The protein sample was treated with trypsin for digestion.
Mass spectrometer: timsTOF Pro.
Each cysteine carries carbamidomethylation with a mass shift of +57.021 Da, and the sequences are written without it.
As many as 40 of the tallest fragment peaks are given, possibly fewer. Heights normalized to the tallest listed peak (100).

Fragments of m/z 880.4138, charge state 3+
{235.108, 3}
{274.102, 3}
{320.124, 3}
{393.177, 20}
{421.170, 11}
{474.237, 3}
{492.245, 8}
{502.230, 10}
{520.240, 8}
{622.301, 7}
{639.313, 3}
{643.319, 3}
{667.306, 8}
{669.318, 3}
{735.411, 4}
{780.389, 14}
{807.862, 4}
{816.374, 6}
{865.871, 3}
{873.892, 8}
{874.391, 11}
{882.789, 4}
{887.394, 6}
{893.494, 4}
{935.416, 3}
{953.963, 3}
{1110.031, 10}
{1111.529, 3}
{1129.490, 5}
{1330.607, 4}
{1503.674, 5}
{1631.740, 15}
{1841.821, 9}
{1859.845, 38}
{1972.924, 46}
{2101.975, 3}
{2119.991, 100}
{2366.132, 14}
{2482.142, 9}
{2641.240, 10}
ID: TGDFVFLLDQSSSINQDEHDIMK
Estimated confidence: near certain
Monoisotopic mass: 2638.2221 Da
Precursor error: -1.0 ppm
Protein match: VWFA domain-containing protein (A0A8C9XHF1)
Protein positions: 1181-1203
Order taken from the database: T1-D3, S11-I14, N15-Q16, D17-E18, H19-K23
Identified fragments:
- 274.102: b3
- 320.124: internal-GDF
- 393.177: a4
- 421.170: b4
- 492.245: a5
- 502.230: b5-H2O
- 520.240: b5
- 639.313: a6
- 643.319: y5
- 667.306: b6
- 780.389: b7
- 807.862: y14-NH3 2+
- 816.374: y14 2+
- 873.892: y15 2+
- 874.391: y15 2+ iso1
- 887.394: y7
- 1110.031: y19 2+
- 1129.490: y9
- 1503.674: y13
- 1631.740: y14
- 1841.821: y16-H2O
- 1859.845: y16
- 1972.924: y17
- 2101.975: y18-H2O
- 2119.991: y18
- 2366.132: y20